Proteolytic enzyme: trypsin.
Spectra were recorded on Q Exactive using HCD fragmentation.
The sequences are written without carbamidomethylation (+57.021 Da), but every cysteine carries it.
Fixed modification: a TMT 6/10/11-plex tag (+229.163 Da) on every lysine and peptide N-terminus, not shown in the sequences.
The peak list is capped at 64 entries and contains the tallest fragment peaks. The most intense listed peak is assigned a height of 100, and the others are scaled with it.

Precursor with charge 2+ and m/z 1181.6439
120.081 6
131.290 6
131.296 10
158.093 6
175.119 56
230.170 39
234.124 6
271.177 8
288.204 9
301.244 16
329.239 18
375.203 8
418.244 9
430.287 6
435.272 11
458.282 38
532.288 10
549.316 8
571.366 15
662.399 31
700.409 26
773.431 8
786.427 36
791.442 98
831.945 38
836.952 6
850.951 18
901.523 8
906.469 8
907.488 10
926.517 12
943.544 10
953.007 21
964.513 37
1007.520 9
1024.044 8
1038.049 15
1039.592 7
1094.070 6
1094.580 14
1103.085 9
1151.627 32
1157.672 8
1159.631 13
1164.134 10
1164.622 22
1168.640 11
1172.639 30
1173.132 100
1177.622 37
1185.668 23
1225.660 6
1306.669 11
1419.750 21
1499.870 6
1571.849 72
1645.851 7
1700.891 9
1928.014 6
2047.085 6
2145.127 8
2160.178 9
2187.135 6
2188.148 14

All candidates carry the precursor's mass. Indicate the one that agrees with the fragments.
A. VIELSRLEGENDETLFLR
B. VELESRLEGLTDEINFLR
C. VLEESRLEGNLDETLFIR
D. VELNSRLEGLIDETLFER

B
Series b and y, matched ions: 11 for A, 28 for B, 17 for C and 7 for D.

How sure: 99%
Annotated peaks:
120.081 F immonium
158.093 y1-NH3
175.119 y1
230.170 whole tag
271.177 y2-NH3
288.204 y2
301.244 a1
329.239 b1
375.203 internal INF
418.244 y3-NH3
430.287 a2
435.272 y3
458.282 b2
532.288 y4-NH3
549.316 y4
571.366 b3
662.399 y5
700.409 b4
773.431 y6-H2O
786.427 b12(2+)
791.442 y6
831.945 y14(2+)
850.951 b13(2+)
906.469 y7
907.488 b14(2+)
926.517 b6-NH3
943.544 b6
953.007 y16(2+)
964.513 b15(2+)
1007.520 y8
1038.049 b16(2+)
1039.592 b7-NH3
1094.580 b17(2+)
1157.672 a8
1168.640 b8-NH3
1172.639 precursor-H2O(2+)
1173.132 precursor-NH3(2+)
1177.622 y10
1185.668 b8
1225.660 b9-NH3
1306.669 y11
1419.750 y12
1571.849 b12
1645.851 y14-NH3
1700.891 b13
1928.014 b15